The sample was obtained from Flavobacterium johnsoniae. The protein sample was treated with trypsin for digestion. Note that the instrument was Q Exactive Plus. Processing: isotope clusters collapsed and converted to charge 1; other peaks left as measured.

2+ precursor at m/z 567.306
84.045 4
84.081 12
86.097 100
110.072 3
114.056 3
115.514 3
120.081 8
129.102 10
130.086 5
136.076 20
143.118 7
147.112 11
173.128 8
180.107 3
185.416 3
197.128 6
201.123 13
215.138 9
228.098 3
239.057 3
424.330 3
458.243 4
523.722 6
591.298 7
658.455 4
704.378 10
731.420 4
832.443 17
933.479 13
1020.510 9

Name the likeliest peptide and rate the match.
ISTGALSDLEK
Probability: 0.99
Other candidates: nothing close

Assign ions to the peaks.
imm L/I: 86.097
y(8)+: 832.443
y(9)+: 933.479
b(2)+: 201.123
imm K-NH3: 84.081
y(1)+: 147.112
y(1)-H2O+: 129.102
y(6)+: 704.378
y(10)+: 1020.510
a(2)+: 173.128
y(5)+: 591.298
y(1)-NH3+: 130.086
y(9)-H2O++: 458.243
imm E-H2O: 84.045